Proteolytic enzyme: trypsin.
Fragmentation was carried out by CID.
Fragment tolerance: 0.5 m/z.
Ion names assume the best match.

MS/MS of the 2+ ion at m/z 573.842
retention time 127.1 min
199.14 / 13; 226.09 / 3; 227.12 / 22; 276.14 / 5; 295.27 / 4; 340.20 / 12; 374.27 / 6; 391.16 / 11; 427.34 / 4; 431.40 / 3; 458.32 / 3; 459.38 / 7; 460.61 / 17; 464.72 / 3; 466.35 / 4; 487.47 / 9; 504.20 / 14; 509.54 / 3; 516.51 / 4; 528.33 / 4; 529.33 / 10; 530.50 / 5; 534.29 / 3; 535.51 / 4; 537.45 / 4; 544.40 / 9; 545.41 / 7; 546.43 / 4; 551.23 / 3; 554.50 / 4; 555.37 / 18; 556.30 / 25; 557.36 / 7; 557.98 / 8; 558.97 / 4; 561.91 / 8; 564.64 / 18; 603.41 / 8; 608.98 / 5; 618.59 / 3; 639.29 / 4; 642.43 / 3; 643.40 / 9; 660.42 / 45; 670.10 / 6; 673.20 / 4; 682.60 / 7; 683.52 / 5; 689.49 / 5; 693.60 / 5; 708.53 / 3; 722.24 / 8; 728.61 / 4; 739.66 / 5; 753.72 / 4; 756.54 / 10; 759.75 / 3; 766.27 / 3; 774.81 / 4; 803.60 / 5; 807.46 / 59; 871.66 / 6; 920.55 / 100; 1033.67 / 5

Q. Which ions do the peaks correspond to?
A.
276.14  y2 +EK
391.16  y3 +D
504.20  y4 +L
603.41  y5 +V
660.42  y6 +G
807.46  y7 +F
920.55  y8 +L
1033.67  y9 +L
227.12  b2 +LL
340.20  b3 +L
487.47  b4 +F
544.40  b5 +G
756.54  b7 +VL
871.66  b8 +D
374.27  y3-NH3
642.43  y6-H2O
199.14  a2
459.38  a4
643.40  b6 or y6-NH3
564.64  precursor-H2O 2+

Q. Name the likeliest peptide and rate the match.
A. LLLFGVLDEK, 99%

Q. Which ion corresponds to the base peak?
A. The peak at m/z 920.55 is the ion y8, which here means the last 8 residues (LFGVLDEK), charge 1+.

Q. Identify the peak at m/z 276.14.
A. m/z 276.14 is labelled y2, which refers to the last 2 residues (EK), charge 1+.

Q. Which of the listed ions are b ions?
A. b2, b3, b4, b5, b7 and b8.

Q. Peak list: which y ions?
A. y2, y3, y4, y5, y6, y7, y8 and y9.